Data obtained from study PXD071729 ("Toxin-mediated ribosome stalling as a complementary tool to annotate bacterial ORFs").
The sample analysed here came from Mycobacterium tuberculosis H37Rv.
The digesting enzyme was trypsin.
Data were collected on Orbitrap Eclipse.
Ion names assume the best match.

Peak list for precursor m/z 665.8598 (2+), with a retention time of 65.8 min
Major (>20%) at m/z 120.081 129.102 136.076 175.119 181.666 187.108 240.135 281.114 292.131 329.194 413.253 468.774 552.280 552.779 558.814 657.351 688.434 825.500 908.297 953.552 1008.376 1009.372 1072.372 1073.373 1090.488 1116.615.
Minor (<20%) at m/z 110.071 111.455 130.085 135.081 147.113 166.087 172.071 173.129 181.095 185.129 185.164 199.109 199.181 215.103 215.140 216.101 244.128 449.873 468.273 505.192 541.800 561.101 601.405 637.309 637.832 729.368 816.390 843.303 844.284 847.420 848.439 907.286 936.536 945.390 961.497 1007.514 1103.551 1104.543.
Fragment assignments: 110.071 imm H; 136.076 imm Y; 175.119 y1; 187.108 a2; 215.103 b2; 413.253 y7²⁺; 468.273 y8-H2O²⁺; 468.774 y8-NH3²⁺; 558.814 y9²⁺; 601.405 y5; 657.351 precursor-NH3²⁺; 688.434 y6; 825.500 y7; 936.536 y8-NH3; 953.552 y8; 1116.615 y9
Possible peptides:
1. DVYQHSLTVLR (0.99)
Error: +0.7 ppm; Bond coverage: 6 of 10; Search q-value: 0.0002; Protein: Probable poly(A) polymerase PcnA (Polynucleotide adenylyltransferase) (NTP polymerase) (RNA adenylating enzyme) (Poly(A) polymerase) (pcnA, L7N672); Protein positions: 267-277; Taxon: Mycobacterium tuberculosis